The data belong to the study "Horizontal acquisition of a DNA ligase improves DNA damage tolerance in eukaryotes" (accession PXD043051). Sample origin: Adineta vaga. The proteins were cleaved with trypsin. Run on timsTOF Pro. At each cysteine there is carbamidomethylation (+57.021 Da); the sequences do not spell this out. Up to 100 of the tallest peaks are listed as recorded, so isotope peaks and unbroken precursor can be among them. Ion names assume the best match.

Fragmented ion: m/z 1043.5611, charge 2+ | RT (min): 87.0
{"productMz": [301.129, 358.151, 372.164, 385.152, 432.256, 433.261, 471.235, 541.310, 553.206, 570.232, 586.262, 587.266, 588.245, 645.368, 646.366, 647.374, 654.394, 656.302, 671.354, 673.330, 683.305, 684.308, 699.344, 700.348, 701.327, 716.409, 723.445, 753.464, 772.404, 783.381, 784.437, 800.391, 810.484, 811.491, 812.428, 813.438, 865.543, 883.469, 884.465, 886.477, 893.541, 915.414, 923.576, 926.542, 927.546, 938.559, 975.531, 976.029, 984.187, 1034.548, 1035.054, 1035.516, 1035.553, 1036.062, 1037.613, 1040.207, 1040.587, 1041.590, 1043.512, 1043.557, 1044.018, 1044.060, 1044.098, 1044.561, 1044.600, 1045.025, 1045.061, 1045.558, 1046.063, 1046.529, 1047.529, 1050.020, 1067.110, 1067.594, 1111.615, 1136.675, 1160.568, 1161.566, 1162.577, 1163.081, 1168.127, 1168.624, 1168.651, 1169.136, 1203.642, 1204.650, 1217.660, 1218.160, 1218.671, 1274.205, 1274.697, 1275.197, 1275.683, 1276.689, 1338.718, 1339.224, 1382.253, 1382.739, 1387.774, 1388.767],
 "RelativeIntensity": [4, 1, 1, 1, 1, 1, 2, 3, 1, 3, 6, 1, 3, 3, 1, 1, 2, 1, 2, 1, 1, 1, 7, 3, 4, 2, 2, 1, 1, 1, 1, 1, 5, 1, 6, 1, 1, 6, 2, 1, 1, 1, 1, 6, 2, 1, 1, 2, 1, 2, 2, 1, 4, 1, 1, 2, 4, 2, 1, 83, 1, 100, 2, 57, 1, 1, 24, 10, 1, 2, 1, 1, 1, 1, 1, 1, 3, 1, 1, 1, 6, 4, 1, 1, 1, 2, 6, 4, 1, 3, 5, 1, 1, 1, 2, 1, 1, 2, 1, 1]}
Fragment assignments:
- 432.26: y4
- 645.37: y7 +GGV
- 716.41: y8 +A
- 926.54: y10 +PL
- 1040.59: y11 +N
- 1203.64: y12 +Y
- 1274.70: y13 +A
- 1387.77: y14 +L
- 301.13: b2 +HY
- 358.15: b3 +G
- 471.24: b4 +I
- 586.26: b5 +D
- 699.34: b6 +I
- 812.43: b7 +L
- 883.47: b8 +A
- 1046.53: b9 +Y
- 1160.57: b10 +N
- 671.35: a6
- 784.44: a7
- 1034.55: p-18^2+
- 1043.56: p^2+
- 587.27: b5 iso1
- 646.37: y7 iso1
- 700.35: b6 iso1
- 813.44: b7 iso1
- 884.47: b8 iso1
- 927.55: y10 iso1
- 1035.05: p-18^2+ iso1
- 1035.55: p-18^2+ iso2
- 1036.06: p-18^2+ iso3
- 1041.59: y11 iso1
- 1044.06: p^2+ iso1
- 1044.56: p^2+ iso2
- 1045.06: p^2+ iso3
- 1047.53: b9 iso1
- 1161.57: b10 iso1
- 1162.58: b10 iso2
- 1204.65: y12 iso1
- 1388.77: y14 iso1
Proposed peptide: HYGIDILAYNPLAGGVLSGR - 99%
Modified residues: none | Chemical formula: C95H148N26O27 | Theoretical neutral mass: 2085.1007 Da | Error: +3.3 ppm | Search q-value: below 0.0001 | Protein: NADP-dependent oxidoreductase domain-containing protein (OKA104_LOCUS15072, A0A815JA75) | Position in protein: 191-210 | Measured neutral mass: 2085.108 Da